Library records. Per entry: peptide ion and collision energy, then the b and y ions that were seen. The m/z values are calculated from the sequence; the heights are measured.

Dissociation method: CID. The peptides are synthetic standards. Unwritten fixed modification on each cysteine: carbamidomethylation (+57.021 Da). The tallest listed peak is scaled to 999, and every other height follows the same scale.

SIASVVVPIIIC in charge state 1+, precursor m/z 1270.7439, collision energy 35
<359.193, 2>[b4] <405.217, 17>[y3] <458.261, 5>[b5] <518.301, 3>[y4] <557.329, 43>[b6] <615.353, 999>[y5] <656.398, 110>[b7] <714.422, 180>[y6]
<753.451, 17>[b8] <813.490, 78>[y7] <866.535, 111>[b9] <912.559, 26>[y8] <979.619, 348>[b10] <999.591, 32>[y9] <1070.628, 20>[y10] <1092.703, 432>[b11]
<1183.712, 20>[y11]

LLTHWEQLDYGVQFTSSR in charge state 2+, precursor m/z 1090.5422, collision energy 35
<349.183, 20>[y3] <450.231, 73>[y4] <465.282, 68>[b4] <580.273, 6>[y10^2] <597.299, 167>[y5] <650.322, 2>[b10^2] <651.361, 156>[b5] <678.833, 1>[b11^2]
<725.358, 295>[y6] <728.367, 2>[b12^2] <780.404, 208>[b6] <792.396, 4>[b13^2] <824.426, 83>[y7] <858.405, 37>[y14^2] <865.930, 2>[b14^2] <881.448, 493>[y8]
<908.462, 210>[b7] <916.454, 3>[b15^2] <926.934, 511>[y15^2] <959.970, 25>[b16^2] <977.458, 367>[y16^2] <1003.486, 53>[b17^2] <1021.547, 309>[b8] <1034.000, 50>[y17^2]
<1044.511, 999>[y9] <1136.573, 625>[b9] <1159.538, 610>[y10] <1272.622, 382>[y11] <1299.637, 319>[b10] <1356.658, 103>[b11] <1400.680, 436>[y12] <1455.727, 274>[b12]
<1529.723, 605>[y13] <1583.785, 159>[b13] <1715.802, 516>[y14] <1730.854, 92>[b14] <1831.901, 40>[b15] <1852.861, 22>[y15] <1918.933, 16>[b16] <1953.909, 19>[y16]

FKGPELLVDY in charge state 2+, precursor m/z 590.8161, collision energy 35
<182.081, 99>[y1] <276.171, 123>[b2] <280.147, 6>[b5^2] <297.108, 529>[y2] <333.192, 10>[b3] <336.689, 1>[b6^2] <393.231, 9>[b7^2] <396.177, 136>[y3]
<430.245, 3>[b4] <442.766, 45>[b8^2] <500.279, 378>[b9^2] <509.261, 152>[y4] <517.282, 5>[y9^2] <559.287, 95>[b5] <622.345, 57>[y5] <672.372, 264>[b6]
<751.387, 3>[y6] <785.456, 478>[b7] <848.440, 22>[y7] <884.524, 999>[b8] <905.461, 265>[y8] <999.551, 383>[b9] <1033.556, 11>[y9]

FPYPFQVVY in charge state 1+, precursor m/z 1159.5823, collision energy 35
<380.218, 10>[y3] <408.192, 42>[b3] <505.245, 77>[b4] <508.277, 24>[y4] <652.313, 94>[b5] <655.345, 3>[y5] <752.398, 517>[y6] <780.372, 262>[b6]
<879.440, 792>[b7] <915.461, 310>[y7] <978.508, 999>[b8] <1012.514, 77>[y8]

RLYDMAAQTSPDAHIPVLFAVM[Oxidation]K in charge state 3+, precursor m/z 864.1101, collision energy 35
<270.192, 4>[b2] <294.148, 13>[y2] <306.165, 2>[y5^2] <362.707, 3>[y6^2] <393.217, 18>[y3] <411.202, 7>[b7^2] <412.241, 2>[y7^2] <433.256, 7>[b3]
<464.254, 17>[y4] <475.232, 8>[b8^2] <517.309, 18>[y9^2] <525.755, 9>[b9^2] <548.283, 108>[b4] <569.271, 6>[b10^2] <585.839, 5>[y10^2] <611.322, 25>[y5]
<621.357, 56>[y11^2] <675.311, 8>[b12^2] <678.871, 16>[y12^2] <679.323, 16>[b5] <710.830, 34>[b13^2] <724.406, 29>[y6] <750.360, 47>[b6] <770.913, 82>[y14^2]
<779.359, 626>[b14^2] <821.397, 159>[b7] <821.437, 159>[y15^2] <823.475, 50>[y7] <835.901, 999>[b15^2] <884.428, 13>[b16^2] <885.466, 9>[y16^2] <920.527, 663>[y8]
<933.962, 67>[b17^2] <949.456, 43>[b8] <956.503, 12>[y18^2] <990.504, 103>[b18^2] <1022.024, 107>[y19^2] <1033.611, 78>[y9] <1050.504, 41>[b9] <1064.038, 27>[b19^2]
<1079.537, 5>[y20^2] <1099.557, 104>[b20^2] <1137.536, 95>[b10] <1149.091, 126>[b21^2] <1161.069, 7>[y21^2] <1170.670, 39>[y10] <1222.609, 46>[b22^2] <1234.589, 3>[b11]
<1241.708, 11>[y11] <1349.615, 80>[b12] <1356.734, 7>[y12] <1420.653, 82>[b13] <1453.787, 24>[y13] <1540.819, 9>[y14] <1557.711, 6>[b14] <1641.867, 2>[y15]
<1670.796, 11>[b15] <1866.917, 1>[b17]

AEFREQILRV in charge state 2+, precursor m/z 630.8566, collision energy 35
<201.087, 7>[b2] <274.187, 13>[y2] <314.711, 1>[y5^2] <317.153, 1>[b5^2] <348.155, 2>[b3] <379.232, 1>[y6^2] <381.182, 2>[b6^2] <387.271, 21>[y3]
<437.725, 8>[b7^2] <457.283, 7>[y7^2] <494.267, 6>[b8^2] <500.355, 23>[y4] <504.257, 23>[b4] <530.817, 999>[y8^2] <572.317, 93>[b9^2] <595.338, 8>[y9^2]
<633.299, 6>[b5] <757.457, 66>[y6] <761.358, 28>[b6] <874.442, 55>[b7] <913.558, 1>[y7] <987.526, 57>[b8] <1060.626, 1>[y8] <1143.627, 1>[b9]